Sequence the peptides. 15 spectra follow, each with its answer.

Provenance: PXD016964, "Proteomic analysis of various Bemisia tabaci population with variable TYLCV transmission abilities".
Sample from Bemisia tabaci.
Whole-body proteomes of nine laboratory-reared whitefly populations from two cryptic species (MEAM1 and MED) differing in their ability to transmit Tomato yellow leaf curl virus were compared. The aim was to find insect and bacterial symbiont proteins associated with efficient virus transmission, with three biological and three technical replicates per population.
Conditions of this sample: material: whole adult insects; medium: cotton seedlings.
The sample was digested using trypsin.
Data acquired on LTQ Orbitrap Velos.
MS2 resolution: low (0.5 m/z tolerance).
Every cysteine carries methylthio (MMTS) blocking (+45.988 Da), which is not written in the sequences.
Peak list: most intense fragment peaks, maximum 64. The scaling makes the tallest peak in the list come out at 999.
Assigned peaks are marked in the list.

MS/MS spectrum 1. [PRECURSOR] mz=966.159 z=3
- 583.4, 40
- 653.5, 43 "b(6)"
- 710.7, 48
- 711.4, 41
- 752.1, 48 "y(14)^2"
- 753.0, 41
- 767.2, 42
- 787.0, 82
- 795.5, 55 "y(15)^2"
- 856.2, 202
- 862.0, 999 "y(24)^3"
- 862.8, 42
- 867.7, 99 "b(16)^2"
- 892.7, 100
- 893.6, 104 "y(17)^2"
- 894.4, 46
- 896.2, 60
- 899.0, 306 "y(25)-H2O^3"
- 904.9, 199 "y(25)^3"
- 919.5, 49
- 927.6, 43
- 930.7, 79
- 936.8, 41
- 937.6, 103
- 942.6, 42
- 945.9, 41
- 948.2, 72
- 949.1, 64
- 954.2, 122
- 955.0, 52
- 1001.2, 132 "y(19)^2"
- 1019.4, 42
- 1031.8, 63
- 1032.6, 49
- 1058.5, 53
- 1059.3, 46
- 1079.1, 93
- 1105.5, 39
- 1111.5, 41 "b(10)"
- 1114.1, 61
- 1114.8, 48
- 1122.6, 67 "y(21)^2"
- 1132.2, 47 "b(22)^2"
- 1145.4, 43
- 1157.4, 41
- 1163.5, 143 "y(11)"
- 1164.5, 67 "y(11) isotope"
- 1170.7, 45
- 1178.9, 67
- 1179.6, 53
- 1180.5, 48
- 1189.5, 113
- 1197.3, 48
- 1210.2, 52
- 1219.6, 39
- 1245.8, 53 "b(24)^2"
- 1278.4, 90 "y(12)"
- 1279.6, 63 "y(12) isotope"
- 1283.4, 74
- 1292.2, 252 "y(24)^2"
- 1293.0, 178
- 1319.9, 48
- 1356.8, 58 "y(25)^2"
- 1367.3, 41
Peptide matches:
#1 AIEPELQDKSPVSSHDGSTNGLINFIK [99%]
From protein: Glucose-6-phosphate isomerase (BEMITA_LOCUS13744, A0A9P0ALT6)
Residues: 527-553
Residues whose order the peaks leave open: A1-I2, P4-L6, Q7-D8, K9-S10, P11-V12, S14-H15, G17-L22, I23-N24, F25-K27

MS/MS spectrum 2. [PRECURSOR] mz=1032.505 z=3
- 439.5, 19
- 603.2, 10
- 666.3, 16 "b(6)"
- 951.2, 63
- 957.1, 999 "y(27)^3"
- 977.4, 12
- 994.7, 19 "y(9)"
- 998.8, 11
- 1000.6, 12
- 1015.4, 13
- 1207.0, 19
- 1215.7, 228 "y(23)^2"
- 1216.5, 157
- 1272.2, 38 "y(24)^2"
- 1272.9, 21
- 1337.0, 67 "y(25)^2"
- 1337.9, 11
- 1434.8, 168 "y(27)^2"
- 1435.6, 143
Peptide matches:
#1 NIPVELPETCGTCNIGGTPLPIHQSVSVK [90%]
From protein: Apolipophorin (A0A7S5HGH5)
Residues: 3078-3106
Residues whose order the peaks leave open: N1-I2, P3-V4, P7-L20, P21-K29

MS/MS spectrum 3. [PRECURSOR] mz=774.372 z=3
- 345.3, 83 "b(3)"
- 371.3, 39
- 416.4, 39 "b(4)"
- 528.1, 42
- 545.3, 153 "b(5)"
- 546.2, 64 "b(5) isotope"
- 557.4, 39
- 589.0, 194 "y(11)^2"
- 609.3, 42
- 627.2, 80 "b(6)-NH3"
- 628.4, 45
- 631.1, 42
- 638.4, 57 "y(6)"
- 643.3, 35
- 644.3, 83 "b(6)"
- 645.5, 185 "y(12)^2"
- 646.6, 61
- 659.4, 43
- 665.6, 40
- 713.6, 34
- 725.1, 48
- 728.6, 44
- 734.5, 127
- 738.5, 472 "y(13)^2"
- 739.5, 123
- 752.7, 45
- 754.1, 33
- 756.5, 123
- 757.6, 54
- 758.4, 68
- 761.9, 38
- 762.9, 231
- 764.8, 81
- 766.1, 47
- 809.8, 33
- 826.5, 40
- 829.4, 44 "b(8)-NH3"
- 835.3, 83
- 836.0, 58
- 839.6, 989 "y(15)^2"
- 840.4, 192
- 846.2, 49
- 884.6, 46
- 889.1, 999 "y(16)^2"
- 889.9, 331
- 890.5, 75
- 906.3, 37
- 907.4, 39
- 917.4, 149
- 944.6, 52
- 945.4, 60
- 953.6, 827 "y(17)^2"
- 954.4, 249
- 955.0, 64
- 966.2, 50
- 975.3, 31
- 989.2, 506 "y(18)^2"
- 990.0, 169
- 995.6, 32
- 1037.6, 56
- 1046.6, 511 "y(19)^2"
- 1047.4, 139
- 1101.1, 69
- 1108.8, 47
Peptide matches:
#1 DNDAEVMAWISSNLHGLVGHR [90%]
From protein: Protein disulfide-isomerase (BEMITA_LOCUS10188, A0A9P0F4F9)
Residues: 220-240
Residues whose order the peaks leave open: D1-N2, M7-A8, S11-H15, G16-R21

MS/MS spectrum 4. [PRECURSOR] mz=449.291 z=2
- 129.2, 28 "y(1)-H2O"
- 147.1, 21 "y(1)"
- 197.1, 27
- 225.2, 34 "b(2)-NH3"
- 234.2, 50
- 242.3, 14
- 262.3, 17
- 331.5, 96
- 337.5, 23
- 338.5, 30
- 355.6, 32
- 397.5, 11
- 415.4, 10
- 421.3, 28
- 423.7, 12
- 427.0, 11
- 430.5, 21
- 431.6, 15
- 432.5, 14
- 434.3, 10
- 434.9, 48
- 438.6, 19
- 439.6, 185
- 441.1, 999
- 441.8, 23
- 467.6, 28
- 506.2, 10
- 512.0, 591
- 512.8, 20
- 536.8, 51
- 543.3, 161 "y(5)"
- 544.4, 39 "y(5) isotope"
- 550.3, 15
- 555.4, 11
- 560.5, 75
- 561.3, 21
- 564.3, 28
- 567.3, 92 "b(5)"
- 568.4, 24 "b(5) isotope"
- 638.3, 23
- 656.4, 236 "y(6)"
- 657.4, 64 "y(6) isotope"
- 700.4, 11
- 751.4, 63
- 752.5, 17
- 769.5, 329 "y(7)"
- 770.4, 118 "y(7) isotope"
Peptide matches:
#1 KLLPDALK [99%]
Residues whose order the peaks leave open: P4-D5, A6-L7

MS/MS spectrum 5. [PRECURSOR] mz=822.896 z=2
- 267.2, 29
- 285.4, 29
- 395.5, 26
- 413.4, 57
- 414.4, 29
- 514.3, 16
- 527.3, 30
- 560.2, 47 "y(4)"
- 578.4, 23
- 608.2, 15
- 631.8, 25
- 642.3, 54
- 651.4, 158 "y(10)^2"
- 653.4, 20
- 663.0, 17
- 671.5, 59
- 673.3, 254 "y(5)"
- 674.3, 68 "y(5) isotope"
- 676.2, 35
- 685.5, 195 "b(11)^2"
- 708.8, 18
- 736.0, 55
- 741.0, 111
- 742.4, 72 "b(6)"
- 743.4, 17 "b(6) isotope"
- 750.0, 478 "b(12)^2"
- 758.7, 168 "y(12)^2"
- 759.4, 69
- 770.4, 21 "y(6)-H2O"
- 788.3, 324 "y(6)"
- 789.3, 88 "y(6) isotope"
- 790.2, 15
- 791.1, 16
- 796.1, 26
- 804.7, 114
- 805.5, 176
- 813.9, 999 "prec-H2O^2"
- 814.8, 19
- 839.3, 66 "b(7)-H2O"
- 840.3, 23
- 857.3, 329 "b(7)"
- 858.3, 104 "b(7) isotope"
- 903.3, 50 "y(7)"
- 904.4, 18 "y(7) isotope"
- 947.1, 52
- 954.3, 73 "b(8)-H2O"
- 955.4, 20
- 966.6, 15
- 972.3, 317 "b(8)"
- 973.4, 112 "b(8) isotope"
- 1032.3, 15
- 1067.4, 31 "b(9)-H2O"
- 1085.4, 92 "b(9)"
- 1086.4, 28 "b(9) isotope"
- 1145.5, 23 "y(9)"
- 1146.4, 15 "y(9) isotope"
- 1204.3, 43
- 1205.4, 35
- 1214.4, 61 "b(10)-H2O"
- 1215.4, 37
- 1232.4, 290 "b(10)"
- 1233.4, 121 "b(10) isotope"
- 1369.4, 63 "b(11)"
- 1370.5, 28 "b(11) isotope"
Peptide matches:
#1 EVDRLEDDLFHEK [99%]
From protein: Tropomyosin-1 (A0A7S5LK41)
Residues: 252-264
Residues whose order the peaks leave open: V2-D3, L5-E6

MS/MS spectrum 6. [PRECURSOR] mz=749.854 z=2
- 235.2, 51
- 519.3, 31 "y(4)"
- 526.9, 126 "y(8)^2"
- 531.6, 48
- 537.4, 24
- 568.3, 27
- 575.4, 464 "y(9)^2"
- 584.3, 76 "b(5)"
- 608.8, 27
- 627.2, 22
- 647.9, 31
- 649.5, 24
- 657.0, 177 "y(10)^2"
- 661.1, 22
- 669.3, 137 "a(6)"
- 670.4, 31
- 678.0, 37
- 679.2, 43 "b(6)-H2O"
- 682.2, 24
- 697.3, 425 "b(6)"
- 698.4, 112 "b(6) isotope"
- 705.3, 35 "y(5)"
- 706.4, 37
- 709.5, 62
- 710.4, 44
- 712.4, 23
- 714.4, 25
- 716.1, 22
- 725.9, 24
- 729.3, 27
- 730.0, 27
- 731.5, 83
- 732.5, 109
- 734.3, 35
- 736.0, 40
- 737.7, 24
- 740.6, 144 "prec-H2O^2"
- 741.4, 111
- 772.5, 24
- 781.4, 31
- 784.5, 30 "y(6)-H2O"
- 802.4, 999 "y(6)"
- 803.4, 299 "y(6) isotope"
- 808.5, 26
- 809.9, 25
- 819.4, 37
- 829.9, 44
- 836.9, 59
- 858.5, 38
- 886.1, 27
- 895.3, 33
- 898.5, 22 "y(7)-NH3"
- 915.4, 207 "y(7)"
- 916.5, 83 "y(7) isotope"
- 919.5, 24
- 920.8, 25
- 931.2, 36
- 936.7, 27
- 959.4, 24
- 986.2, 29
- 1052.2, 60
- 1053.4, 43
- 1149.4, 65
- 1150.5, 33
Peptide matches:
#1 GEYPHLPWTNER [99%]
From protein: Myosin tail domain-containing protein (BEMITA_LOCUS10627, A0A9P0ADE7)
Residues: 48-59
Residues whose order the peaks leave open: G1-E2, T9-R12

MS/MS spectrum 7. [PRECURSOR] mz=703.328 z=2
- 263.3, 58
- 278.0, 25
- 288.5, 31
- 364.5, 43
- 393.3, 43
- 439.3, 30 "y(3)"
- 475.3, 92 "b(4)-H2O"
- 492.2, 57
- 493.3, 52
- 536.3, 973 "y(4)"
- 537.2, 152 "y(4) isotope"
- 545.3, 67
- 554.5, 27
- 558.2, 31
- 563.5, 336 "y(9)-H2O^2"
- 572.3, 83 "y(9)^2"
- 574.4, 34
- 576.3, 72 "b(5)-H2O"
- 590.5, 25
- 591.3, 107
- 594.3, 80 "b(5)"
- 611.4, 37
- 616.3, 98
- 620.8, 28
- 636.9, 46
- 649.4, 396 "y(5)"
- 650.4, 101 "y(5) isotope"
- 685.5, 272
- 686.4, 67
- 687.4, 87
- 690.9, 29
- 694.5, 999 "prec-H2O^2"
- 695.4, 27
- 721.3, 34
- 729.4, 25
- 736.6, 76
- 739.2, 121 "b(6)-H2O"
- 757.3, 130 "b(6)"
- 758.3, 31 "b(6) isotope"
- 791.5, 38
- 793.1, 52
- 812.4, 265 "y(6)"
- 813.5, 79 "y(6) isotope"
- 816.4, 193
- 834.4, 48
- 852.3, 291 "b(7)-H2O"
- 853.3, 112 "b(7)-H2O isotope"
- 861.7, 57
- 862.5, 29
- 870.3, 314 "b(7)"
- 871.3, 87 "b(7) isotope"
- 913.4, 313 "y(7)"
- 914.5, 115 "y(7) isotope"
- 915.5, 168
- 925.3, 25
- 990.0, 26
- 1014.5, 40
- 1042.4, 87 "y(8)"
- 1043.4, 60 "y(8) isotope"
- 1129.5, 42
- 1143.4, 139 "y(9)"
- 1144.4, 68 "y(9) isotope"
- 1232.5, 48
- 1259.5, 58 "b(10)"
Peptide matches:
#1 FDTETYLPYEK [99%]
From protein: Aconitate hydratase, mitochondrial (A0A7S5LK52)
Residues: 43-53
Residues whose order the peaks leave open: F1-D2, Y9-E10

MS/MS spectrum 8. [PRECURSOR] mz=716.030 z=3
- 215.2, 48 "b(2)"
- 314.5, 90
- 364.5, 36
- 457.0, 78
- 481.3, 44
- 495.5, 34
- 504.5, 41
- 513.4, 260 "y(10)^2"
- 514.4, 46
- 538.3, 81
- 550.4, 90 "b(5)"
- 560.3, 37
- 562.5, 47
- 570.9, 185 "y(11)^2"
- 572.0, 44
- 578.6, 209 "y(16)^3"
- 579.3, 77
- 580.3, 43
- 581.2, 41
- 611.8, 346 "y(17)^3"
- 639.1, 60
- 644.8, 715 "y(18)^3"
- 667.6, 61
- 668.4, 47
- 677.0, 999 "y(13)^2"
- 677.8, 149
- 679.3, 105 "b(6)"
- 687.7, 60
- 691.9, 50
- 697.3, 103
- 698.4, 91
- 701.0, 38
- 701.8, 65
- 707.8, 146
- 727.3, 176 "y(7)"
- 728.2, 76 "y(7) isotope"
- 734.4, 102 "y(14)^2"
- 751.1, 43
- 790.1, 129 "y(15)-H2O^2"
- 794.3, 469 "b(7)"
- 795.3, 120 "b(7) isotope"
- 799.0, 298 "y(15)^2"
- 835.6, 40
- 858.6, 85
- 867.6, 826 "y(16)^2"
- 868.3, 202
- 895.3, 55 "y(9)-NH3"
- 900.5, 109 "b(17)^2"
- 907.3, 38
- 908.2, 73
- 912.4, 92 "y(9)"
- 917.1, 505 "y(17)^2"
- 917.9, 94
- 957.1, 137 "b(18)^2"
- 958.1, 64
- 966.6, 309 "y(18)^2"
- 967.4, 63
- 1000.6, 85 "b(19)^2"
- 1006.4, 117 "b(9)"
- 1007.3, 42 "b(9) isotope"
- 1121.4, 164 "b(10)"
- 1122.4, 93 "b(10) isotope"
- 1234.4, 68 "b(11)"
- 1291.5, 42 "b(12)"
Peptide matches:
#1 TLVVHEDPDDLGKGGHELSK [99%]
Residues whose order the peaks leave open: T1-L2, P8-D9, G14-E17

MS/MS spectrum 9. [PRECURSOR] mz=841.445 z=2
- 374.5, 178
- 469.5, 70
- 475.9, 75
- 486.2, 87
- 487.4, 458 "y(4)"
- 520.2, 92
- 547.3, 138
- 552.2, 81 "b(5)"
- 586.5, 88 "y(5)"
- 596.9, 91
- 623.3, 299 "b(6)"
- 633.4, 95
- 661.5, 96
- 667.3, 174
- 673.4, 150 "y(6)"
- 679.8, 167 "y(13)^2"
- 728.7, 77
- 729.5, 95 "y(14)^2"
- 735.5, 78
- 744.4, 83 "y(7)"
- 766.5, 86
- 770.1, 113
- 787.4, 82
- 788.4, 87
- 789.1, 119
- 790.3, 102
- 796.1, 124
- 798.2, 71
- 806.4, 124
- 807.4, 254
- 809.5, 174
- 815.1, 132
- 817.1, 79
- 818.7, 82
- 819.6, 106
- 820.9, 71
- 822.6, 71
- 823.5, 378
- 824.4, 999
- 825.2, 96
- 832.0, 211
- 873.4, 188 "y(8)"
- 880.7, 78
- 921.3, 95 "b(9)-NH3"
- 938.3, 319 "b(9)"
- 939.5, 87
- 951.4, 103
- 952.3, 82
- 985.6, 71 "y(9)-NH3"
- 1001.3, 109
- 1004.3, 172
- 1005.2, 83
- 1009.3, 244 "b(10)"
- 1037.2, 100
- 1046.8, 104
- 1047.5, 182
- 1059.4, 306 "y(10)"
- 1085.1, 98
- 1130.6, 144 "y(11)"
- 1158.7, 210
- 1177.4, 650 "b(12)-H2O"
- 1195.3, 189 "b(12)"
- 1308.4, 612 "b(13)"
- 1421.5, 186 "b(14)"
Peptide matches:
#1 (-17.03)-QIVNNAGEEASVIINK [99%]
From protein: Chaperonin GroEL (A0A7S5LJV6)
Residues: 453-468
Residues whose order the peaks leave open: Q1-I2, G7-E8, N15-K16

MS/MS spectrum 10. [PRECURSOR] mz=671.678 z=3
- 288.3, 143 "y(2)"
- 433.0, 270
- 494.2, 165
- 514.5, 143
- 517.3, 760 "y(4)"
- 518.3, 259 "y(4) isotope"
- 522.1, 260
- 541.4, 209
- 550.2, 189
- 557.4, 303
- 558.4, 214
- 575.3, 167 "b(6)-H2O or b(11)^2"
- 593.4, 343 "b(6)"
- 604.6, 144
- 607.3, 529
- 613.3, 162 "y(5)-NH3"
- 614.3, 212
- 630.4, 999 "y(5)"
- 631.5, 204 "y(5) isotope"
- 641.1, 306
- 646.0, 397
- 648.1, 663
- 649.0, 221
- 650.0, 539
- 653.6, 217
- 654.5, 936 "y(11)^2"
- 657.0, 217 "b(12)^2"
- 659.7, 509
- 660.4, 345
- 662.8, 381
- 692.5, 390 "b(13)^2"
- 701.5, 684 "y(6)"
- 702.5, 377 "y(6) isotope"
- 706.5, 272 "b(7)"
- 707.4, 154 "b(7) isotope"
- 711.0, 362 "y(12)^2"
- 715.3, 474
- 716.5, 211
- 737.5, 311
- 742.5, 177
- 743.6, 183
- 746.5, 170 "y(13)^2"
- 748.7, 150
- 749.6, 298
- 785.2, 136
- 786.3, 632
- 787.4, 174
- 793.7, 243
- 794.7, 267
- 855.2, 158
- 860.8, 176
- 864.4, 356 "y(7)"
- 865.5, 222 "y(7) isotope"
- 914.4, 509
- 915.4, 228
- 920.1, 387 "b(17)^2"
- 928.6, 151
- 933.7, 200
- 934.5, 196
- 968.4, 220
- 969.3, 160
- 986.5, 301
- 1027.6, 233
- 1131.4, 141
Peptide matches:
#1 ASSYLAINDLTYAINDLR [90%]
From protein: J domain-containing protein (BEMITA_LOCUS5341, A0A9P0A854)
Residues: 221-238
Residues whose order the peaks leave open: A1-L5, N8-T11, N15-D16

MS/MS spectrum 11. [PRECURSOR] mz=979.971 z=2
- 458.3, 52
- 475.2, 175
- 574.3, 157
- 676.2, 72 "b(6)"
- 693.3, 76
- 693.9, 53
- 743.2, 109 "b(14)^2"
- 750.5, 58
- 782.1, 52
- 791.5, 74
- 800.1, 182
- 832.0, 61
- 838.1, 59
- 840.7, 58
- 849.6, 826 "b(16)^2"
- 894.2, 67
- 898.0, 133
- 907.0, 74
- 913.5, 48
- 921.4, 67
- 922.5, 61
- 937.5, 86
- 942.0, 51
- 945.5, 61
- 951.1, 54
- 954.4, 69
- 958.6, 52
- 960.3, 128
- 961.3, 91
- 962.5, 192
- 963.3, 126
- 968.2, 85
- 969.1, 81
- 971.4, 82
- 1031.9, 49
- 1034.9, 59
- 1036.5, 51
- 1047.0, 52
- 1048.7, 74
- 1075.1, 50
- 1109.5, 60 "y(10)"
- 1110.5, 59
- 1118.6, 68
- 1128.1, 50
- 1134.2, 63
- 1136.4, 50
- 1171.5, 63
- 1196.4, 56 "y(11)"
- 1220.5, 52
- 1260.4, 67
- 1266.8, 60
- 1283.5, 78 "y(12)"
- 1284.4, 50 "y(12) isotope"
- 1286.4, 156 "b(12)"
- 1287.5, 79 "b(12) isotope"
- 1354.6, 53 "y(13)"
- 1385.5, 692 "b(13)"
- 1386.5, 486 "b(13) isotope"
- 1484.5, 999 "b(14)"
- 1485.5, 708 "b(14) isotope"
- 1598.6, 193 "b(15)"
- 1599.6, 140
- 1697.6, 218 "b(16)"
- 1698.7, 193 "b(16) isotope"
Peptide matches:
#1 NLDYVASSIHDAVVNVNE [99%]
From protein: Aspartate aminotransferase, cytoplasmic (BEMITA_LOCUS7730, A0A9P0AA42)
Residues: 391-408
Residues whose order the peaks leave open: N1-V5, I9-A12, N17-E18

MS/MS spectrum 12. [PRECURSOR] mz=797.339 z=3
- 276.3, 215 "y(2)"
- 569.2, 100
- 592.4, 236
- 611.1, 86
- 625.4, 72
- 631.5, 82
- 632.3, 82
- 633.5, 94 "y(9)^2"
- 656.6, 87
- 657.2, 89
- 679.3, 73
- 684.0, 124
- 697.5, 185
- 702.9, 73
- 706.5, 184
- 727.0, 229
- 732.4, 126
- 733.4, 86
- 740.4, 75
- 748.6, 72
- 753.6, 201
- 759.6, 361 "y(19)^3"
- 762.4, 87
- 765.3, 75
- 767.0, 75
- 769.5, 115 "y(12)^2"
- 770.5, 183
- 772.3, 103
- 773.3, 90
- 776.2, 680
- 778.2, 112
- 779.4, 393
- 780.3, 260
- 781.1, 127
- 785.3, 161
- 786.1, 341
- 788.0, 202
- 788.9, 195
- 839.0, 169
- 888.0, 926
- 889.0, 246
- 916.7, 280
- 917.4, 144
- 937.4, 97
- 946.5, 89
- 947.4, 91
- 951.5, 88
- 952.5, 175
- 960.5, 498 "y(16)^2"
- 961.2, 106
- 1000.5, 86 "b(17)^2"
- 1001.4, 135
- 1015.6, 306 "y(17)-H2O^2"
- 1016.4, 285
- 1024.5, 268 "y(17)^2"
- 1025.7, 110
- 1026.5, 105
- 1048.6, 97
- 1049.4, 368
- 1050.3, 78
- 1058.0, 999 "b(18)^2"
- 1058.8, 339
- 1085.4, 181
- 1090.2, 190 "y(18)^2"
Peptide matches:
#1 NPMQSGTHNTGHWQM(+15.99)EFDTR [98%]
From protein: NADH dehydrogenase [ubiquinone] iron-sulfur protein 4, mitochondrial (BEMITA_LOCUS2985, A0A9P0A5F4)
Residues: 95-114
Residues whose order the peaks leave open: S5-H8, N9-G11, H12-F17, T19-R20

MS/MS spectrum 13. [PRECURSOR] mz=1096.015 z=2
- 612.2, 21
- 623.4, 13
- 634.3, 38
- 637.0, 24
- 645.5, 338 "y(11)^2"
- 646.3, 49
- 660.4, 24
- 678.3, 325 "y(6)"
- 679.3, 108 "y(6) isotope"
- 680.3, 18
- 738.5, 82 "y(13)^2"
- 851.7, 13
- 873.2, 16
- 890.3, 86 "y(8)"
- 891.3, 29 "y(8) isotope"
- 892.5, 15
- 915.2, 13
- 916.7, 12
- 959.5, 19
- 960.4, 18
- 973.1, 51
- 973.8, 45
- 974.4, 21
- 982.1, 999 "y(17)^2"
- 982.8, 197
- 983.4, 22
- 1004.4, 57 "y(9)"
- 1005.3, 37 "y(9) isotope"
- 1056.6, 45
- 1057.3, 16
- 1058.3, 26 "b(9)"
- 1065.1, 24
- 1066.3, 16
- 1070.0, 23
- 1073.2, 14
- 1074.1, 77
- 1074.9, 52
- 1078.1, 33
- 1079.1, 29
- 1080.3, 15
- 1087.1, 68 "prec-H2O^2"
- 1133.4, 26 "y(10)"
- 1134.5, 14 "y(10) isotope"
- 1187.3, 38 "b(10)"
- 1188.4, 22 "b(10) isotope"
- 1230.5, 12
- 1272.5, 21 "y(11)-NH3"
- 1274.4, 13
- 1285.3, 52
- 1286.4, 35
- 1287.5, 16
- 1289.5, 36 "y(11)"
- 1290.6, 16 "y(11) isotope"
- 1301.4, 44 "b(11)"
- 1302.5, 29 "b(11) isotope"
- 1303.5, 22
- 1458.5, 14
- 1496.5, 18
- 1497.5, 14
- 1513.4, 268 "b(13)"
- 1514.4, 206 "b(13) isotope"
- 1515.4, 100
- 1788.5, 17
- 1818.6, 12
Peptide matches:
#1 LDMLNEADRENPDTAMTVR [99%]
Residues whose order the peaks leave open: L1-D2, M3-E6, A7-D8, P12-D13, T14-R19

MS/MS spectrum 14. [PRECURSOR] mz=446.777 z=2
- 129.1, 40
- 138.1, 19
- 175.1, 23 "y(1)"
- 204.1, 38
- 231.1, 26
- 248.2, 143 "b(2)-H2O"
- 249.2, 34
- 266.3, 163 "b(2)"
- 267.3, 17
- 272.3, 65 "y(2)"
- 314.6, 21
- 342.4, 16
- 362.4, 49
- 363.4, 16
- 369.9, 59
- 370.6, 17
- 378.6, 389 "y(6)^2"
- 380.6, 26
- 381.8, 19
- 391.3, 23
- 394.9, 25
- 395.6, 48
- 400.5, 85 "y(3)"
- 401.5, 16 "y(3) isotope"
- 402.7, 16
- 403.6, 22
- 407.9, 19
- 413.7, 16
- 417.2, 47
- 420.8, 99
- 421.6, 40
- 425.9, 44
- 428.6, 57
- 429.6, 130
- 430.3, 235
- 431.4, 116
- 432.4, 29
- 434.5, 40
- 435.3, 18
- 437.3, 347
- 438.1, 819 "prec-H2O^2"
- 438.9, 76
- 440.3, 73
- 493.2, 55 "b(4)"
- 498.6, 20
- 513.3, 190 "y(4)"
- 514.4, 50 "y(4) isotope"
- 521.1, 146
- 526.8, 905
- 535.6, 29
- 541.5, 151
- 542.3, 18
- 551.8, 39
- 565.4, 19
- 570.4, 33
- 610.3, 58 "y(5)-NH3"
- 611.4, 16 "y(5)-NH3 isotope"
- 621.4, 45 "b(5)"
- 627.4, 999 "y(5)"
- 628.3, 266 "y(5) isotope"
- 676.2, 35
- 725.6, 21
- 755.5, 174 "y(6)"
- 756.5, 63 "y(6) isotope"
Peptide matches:
#1 HKNLKPR [99%]
From protein: non-specific serine/threonine protein kinase (BEMITA_LOCUS13833, A0A9P0AP93)
Residues whose order the peaks leave open: none

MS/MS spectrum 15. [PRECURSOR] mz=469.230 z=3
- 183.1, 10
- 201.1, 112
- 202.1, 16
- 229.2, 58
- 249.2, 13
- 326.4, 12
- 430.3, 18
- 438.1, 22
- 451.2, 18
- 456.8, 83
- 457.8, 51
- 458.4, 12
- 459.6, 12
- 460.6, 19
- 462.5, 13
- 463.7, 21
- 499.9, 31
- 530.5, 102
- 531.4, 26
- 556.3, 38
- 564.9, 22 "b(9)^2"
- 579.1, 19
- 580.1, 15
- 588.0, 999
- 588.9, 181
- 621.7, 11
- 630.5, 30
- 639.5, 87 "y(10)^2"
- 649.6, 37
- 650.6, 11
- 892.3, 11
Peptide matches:
#1 KNRDEENELMK [90%]
From protein: NADH dehydrogenase [ubiquinone] 1 alpha subcomplex subunit 13 (BEMITA_LOCUS9630, A0A9P0ABS4)
Residues: 89-99
Residues whose order the peaks leave open: N2-L9, M10-K11